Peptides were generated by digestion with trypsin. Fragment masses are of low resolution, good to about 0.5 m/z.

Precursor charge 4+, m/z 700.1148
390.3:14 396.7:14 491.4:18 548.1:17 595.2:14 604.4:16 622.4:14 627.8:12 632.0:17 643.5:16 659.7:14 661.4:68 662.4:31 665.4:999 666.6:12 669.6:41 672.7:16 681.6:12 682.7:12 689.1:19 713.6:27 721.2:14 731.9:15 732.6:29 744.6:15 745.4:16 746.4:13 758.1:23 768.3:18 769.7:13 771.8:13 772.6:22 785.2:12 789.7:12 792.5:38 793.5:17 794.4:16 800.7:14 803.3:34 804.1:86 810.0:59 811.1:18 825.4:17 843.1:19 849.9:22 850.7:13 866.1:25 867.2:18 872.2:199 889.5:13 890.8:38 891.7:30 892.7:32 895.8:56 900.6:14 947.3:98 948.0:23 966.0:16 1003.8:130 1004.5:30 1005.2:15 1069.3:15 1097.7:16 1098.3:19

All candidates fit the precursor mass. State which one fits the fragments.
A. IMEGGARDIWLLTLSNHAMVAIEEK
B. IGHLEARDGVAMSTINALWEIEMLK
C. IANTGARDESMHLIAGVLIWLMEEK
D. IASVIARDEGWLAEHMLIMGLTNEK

D (IASVIARDEGWLAEHMLIMGLTNEK). Matches among the b and y ions: 4 for A, 6 for B, 7 for C and 23 for D.

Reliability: 99%
Peak assignments: 661.4: y6, 792.5: y7, 810.0: y21+++, 872.2: y23+++, 895.8: y24+++, 890.8: b16++, 947.3: b17++, 1003.8: b18++, 662.4: y6 iso1, 793.5: y7 iso1